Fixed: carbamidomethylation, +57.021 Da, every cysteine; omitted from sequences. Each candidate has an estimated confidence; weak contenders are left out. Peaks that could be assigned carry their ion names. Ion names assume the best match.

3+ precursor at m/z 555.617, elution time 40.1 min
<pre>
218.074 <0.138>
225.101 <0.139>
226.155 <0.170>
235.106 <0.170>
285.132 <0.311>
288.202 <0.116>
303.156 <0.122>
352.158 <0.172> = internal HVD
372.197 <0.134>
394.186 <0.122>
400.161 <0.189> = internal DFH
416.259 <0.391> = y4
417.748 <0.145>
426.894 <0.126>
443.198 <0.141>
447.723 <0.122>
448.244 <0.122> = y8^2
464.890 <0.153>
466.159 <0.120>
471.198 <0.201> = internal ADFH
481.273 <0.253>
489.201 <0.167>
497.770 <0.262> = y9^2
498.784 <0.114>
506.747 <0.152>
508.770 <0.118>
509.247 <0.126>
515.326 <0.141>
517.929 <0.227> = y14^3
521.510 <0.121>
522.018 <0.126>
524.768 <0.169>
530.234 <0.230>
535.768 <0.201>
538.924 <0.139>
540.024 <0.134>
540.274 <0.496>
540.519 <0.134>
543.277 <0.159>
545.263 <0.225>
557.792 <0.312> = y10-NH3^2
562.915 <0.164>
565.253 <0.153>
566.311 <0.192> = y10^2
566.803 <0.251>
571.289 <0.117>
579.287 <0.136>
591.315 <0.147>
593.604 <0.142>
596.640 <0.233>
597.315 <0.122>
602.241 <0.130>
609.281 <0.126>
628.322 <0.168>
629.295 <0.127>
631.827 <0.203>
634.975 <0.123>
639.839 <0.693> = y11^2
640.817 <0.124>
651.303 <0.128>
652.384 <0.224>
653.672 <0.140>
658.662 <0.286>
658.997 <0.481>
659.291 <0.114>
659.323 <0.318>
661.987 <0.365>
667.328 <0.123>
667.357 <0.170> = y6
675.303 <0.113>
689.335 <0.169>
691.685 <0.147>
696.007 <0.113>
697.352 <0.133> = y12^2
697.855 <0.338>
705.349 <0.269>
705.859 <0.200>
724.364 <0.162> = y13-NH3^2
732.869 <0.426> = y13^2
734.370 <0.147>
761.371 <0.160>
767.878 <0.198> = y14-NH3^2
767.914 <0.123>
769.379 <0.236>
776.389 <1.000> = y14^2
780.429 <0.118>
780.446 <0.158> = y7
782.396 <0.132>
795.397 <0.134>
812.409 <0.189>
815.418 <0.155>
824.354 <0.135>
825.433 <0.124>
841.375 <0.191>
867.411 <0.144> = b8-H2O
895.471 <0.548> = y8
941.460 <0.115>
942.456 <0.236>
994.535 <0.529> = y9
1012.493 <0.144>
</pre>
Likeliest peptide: ISADFHVDLNHAAVR [firm, 99%]
Modified residues: none; Intensity explained: 31%; Bond coverage: 10 of 14; From protein: Dedicator of cytokinesis protein 10 (DOCK10, Q96BY6); Order not fixed by the main ion series: N10-H11, A12-R15
Further peaks fit a co-eluting peptide: M(ox)VADHLQFLHAECHNIIR, charge 4, m/z 555.77; its peaks: 288.202 [y2]; 515.326 [y4]; 652.384 [y5]; 941.460 [y7]; 1012.493 [y8]

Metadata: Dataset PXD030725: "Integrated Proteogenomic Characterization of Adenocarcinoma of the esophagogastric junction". The sample was sourced from Homo sapiens. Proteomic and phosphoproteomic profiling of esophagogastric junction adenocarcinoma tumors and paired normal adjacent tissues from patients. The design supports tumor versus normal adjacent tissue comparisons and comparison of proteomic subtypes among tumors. Experimental condition: material: esophagogastric junction tissue. Proteolysis was carried out with trypsin. Instrument used: autoflex.